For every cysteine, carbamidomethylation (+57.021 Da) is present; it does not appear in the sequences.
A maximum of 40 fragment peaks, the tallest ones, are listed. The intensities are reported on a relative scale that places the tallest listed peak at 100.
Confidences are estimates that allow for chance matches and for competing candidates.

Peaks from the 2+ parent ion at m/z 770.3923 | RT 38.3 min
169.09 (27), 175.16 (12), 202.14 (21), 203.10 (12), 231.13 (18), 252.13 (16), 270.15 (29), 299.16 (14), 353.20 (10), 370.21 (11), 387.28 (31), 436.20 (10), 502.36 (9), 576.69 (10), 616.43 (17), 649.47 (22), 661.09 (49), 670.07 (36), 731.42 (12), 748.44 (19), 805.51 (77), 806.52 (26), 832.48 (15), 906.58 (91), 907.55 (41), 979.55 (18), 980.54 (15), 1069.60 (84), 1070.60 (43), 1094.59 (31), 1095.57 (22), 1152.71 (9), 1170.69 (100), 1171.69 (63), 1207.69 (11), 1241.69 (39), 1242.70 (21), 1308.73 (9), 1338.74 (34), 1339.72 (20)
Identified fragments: y1 175.16, b2 202.14, b3 299.16, b4-NH3 353.20, b4 370.21, y3 387.28, y4 502.36, b6-H2O 616.43, y5 649.47, y12++ 670.07, y6-NH3 731.42, y6 748.44, y7 805.51, y7 isotope 806.52, y8 906.58, y8 isotope 907.55, y9 1069.60, y9 isotope 1070.60, y10-H2O 1152.71, y10 1170.69, y10 isotope 1171.69, y11 1241.69, y11 isotope 1242.70, y12 1338.74, y12 isotope 1339.72
Potential peptides:
- SNPATYTGVFDLVR - high, 99%
Modifications: none
Monoisotopic mass: 1538.7729 Da
Error: -1.9 ppm
Bond coverage: 11 of 13
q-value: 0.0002
Precursor neutral mass: 1538.770 Da
Order not shown by the fragments: S1-N2, L12-V13

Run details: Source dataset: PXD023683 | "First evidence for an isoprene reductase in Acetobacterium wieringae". The sample: organism: enrichment culture (Acetobacterium wieringae and Comamonas sp.); material: cells; medium: H2/bicarbonate minimal medium; treatment: isoprene; time: 10 days. The peptides come from proteins digested with trypsin. Fragmentation was carried out by HCD, with Orbitrap Fusion Lumos as the instrument. Fragment masses are of low resolution, good to about 0.5 m/z.